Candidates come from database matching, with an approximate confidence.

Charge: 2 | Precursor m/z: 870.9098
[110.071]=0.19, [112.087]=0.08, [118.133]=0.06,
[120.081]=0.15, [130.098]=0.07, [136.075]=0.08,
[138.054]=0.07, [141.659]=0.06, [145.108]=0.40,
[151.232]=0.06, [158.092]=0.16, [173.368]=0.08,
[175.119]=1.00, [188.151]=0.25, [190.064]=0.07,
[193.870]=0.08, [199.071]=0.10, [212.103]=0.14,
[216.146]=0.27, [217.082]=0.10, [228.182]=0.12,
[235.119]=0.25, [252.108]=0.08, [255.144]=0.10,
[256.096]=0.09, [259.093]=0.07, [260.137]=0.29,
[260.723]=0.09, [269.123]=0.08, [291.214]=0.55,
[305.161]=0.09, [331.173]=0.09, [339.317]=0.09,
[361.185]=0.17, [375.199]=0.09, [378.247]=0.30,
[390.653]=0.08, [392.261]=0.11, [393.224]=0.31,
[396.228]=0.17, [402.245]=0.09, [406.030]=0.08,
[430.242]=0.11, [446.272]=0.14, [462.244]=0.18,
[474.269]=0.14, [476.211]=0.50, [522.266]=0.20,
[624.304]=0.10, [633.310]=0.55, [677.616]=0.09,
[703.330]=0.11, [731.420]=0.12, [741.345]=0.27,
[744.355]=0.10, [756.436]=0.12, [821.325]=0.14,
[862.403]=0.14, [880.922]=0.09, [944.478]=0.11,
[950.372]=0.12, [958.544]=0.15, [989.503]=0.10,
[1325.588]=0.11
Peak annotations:
y1 +R: 175.119
y3 +AF: 393.224
y4 +E: 522.266
y6(2+) +IR: 396.228
y10(2+): 633.310
y12(2+) +TD: 741.345
b1 +(+144.10)-D: 260.137
b2 +T: 361.185
b3 +D: 476.211
b6 +SEE: 821.325
b7 +E: 950.372
y1-17: 158.092
y2-17: 305.161
y10-18(2+): 624.304
parent-17(2+): 862.403
int. TD-18: 199.071
int. TD: 217.082
int. EE: 259.093
immonium R-17: 112.087
immonium F: 120.081
intact tag: 145.108
Suggested sequence: (+144.10)-DTDSEEEIREAFR, very strong, 99%
Modified residues: an iTRAQ 4-plex tag on the N-terminus
Chemical formula: C69[13C]3H113N20[15N]O29
Intensity explained: 48%
Bond coverage: 8 of 12
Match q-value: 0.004
Measured neutral mass: 1739.805 Da
Order taken from the database: S4-E6, I8-R9, A11-F12

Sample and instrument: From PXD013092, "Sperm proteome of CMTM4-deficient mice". Sample organism: Mus musculus. The sample: material: sperm; itraq mix: Cmtm4 knockout and wild type. The proteins underwent trypsin digestion. Instrument | Q Exactive.